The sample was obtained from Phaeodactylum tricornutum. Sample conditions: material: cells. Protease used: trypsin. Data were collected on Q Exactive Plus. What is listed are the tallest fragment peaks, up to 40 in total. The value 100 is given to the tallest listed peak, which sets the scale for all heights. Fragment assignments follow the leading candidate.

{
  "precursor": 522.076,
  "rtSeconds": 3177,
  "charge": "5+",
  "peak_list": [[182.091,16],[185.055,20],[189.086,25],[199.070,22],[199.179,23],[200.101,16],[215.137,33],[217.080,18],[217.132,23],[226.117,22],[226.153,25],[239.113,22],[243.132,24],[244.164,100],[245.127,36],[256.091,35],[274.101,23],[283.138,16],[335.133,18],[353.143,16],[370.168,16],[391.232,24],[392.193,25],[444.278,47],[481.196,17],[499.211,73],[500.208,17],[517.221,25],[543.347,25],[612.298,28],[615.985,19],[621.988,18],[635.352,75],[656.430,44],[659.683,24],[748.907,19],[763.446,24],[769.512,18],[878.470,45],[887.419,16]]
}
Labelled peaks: {"y2": 244.164, "y3": 391.232, "y5": 635.352, "y6": 763.446, "y7": 878.470, "y12^2": 748.907, "y15^3": 621.988, "y16^3": 659.683, "b2": 200.101, "b5": 517.221, "y2-H2O": 226.153, "b2-H2O": 182.091, "b3-H2O": 283.138, "b4-H2O": 370.168, "b5-H2O": 499.211, "b6-H2O": 612.298, "internal TS": 189.086, "internal SE-H2O": 199.070, "internal EL-CO": 215.137, "internal SE": 217.080, "internal PF-CO": 217.132, "internal TH": 239.113, "internal EL": 243.132, "internal PF": 245.127, "internal PFF": 392.193}
Sequences that fit:
* QATSELLETHYKDLVDKPFFPK (highly likely, 90%)
Chemical formula: C121H184N28O36
Monoisotopic mass: 2605.3428 Da
Share of listed intensity explained: 68%
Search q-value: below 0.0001
From protein: Nucleoside diphosphate kinase (PTTT1_LOCUS2227, A0A8J9X2K0)
Species: Phaeodactylum tricornutum
Further peaks fit a co-eluting peptide: DSALLVPSLK/2 at m/z 521.81, with b3 274.101, y4 444.278, y5 543.347, y6 656.430, y7 769.512